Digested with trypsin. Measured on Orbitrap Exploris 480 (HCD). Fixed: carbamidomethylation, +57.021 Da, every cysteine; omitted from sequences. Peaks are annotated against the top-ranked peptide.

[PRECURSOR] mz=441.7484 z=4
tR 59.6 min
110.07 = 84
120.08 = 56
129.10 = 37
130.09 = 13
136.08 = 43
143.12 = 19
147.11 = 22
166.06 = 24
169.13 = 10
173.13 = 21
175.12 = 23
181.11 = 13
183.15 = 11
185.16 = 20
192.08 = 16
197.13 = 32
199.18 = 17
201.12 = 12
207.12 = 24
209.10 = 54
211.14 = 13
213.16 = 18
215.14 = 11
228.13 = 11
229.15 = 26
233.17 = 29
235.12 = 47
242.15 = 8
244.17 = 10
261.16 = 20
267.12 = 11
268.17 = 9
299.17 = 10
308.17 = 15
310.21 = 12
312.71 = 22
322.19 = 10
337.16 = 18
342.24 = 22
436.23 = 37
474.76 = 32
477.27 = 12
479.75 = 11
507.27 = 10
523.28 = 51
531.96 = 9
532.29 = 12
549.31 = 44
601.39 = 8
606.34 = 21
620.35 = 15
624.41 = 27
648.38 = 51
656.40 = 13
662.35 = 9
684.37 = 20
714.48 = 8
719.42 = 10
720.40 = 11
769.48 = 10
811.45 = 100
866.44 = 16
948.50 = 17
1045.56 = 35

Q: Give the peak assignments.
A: 175.12 y1; 322.19 y2; 648.38 y5; 811.45 y6; 948.50 y7; 474.76 y7^2+; 1045.56 y8; 523.28 y8^2+; 531.96 y13^3+; 308.17 b3; 436.23 b4; 549.31 b5; 606.34 b6; 719.42 b7; 477.27 b9^2+; 720.40 y12-NH3^2+; 532.29 b5-NH3; 143.12 a2; 181.11 AH-CO internal; 183.15 IP-CO internal; 185.16 VL-CO internal; 207.12 PH-CO internal; 209.10 AH internal; 211.14 IP internal; 213.16 VL internal; 228.13 LN internal; 235.12 PH internal; 242.15 QL internal; 268.17 GIP internal; 299.17 QLG internal; 337.16 AHQ internal; 110.07 imm(H); 120.08 imm(F); 136.08 imm(Y)

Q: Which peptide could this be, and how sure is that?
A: {"VAHQLGIPHYVLNFR": "99%"}

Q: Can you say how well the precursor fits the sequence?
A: The calculated m/z comes out at 441.7481, for an error of +0.8 ppm.

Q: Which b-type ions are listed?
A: b3, b4, b5, b6, b7 and b9.

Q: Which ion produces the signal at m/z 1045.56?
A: m/z 1045.56 is identified as y8, representing the last 8 residues (PHYVLNFR), charge 1+.